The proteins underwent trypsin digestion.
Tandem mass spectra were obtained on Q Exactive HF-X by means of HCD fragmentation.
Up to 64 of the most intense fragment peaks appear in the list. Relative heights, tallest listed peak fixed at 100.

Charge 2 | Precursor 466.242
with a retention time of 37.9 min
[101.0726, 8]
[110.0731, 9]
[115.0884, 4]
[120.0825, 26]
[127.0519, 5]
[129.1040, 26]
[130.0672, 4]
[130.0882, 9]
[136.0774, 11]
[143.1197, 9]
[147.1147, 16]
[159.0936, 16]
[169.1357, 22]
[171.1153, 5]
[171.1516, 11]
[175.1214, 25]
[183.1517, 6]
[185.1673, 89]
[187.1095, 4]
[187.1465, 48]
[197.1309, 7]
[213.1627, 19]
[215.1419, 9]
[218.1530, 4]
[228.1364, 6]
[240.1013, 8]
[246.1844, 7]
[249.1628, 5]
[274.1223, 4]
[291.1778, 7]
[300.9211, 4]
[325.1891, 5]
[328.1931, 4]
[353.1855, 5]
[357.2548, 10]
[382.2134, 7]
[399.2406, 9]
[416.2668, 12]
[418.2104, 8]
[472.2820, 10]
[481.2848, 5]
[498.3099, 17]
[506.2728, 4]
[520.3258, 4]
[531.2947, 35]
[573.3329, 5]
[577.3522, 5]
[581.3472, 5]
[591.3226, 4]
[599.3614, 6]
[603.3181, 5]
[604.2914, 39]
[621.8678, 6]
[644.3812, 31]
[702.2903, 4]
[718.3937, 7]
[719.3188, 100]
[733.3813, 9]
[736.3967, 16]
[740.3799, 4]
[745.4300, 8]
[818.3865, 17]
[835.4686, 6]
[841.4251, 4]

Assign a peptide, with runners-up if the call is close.
LVDWQDR (very strong, 99%)

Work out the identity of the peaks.
| m/z | ion |
|---|---|
| 175.12 | y(1) |
| 418.21 | y(3) |
| 604.29 | y(4) |
| 719.32 | y(5) |
| 818.39 | y(6) |
| 213.16 | b(2) |
| 328.19 | b(3) |
| 702.29 | y(5)-NH3 |
| 185.17 | a(2) |
| 101.07 | imm. Q |
| 159.09 | imm. W |

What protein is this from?
Beta-ketoacyl-[acyl-carrier-protein] synthase III (fabH, A0AB35FXL7, Leuconostoc gelidum), residues 144 to 150 (other genes whose proteins hold it: 1).

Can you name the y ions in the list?
y1, y3, y4, y5 and y6.

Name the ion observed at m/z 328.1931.
The identity of the m/z 328.1931 peak is b(3): the first 3 residues (LVD), charge 1+.

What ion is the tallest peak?
The peak at m/z 719.3188 comes from y(5), that is, the last 5 residues (DWQDR), charge 1+.